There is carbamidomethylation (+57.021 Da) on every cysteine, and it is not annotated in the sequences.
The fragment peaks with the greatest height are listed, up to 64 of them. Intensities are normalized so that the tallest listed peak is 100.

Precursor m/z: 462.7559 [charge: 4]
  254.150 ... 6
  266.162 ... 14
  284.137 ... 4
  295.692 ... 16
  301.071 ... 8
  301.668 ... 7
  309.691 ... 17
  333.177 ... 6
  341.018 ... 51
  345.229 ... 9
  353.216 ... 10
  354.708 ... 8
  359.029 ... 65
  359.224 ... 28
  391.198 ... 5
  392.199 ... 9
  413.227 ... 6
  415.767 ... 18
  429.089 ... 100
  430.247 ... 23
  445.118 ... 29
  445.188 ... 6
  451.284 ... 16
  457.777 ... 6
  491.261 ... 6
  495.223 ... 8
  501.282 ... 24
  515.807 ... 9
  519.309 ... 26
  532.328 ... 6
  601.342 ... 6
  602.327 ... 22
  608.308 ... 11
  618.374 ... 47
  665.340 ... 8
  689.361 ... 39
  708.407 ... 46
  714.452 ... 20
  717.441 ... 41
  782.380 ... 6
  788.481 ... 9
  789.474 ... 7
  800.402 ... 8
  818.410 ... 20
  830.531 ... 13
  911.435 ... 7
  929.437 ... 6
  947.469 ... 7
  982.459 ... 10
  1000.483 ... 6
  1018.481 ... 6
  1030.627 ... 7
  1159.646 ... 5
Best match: KHPGVVVIAEESTAWPK [0.99]
Elemental formula: C85H134N22O24
Calculated monoisotopic mass: 1846.9941 Da
Mass error: +0.2 ppm
Matched intensity: 46%
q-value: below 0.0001
Protein: 1,4-alpha-glucan branching enzyme GlgB (glgB, Q1D654)
Location: 458-474
Residues whose order the peaks leave open: K1-H2, P3-V5, W15-K17
Peak assignments: 254.150 internal PGV, 266.162 b2+, 284.137 internal WP, 301.668 y5++, 309.691 b6++, 359.224 b7++, 415.767 b8++, 430.247 y3+, 451.284 b9++, 501.282 y4+, 515.807 b10++, 519.309 b5+, 601.342 b6-NH3+, 602.327 y5+, 618.374 b6+, 689.361 y6+, 717.441 b7+, 800.402 y7-H2O+, 818.410 y7+, 830.531 b8+, 929.437 y8-H2O+, 1000.483 y9-H2O+, 1018.481 y9+, 1159.646 b11+

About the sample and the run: Derived from Myxococcus xanthus. Sample conditions: material: cells; treatment: biotin 100 µM and cephalexin 35 µg/ml; time: 4 h; medium: 1% CTT liquid medium; extract: streptavidin enrichment of biotinylated proteins, on-bead tryptic digest. Proteolytic enzyme: trypsin. Measured on Orbitrap Exploris 480 (HCD).